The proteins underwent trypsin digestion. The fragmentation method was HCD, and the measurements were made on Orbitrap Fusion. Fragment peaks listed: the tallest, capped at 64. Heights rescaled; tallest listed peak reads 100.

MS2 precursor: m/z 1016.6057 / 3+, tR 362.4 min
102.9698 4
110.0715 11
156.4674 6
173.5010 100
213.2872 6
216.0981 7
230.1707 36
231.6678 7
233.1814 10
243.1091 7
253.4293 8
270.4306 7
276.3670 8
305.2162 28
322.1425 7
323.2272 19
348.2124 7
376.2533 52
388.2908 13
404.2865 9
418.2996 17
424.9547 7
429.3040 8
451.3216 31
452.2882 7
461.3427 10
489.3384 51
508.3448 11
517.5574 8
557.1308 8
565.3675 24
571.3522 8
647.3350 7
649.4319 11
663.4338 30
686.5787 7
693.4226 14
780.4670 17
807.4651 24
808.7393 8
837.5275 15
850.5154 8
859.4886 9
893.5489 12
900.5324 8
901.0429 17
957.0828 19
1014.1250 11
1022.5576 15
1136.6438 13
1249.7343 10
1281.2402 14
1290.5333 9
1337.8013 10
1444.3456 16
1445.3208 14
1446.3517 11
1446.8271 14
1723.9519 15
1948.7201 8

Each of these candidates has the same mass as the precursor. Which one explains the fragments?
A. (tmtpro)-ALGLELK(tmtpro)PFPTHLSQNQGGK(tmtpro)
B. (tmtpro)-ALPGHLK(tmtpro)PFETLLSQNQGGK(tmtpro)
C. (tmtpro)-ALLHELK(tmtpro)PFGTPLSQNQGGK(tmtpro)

B, peptide (tmtpro)-ALPGHLK(tmtpro)PFETLLSQNQGGK(tmtpro). Match counts for b and y ions: 9 for A, 13 for B and 9 for C.

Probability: 0.90
Fragment matches:
y1 451.3216
y2 508.3448
y3 565.3675
y4 693.4226
y5 807.4651
y7 1022.5576
b1 376.2533
b2 489.3384
b5 780.4670
b6 893.5489
b7^2 663.4338
b11^2 900.5324
b12^2 957.0828
a2 461.3427
int QGG 243.1091
int PGHLK(tmtpro) 837.5275
H immonium 110.0715
intact tag 305.2162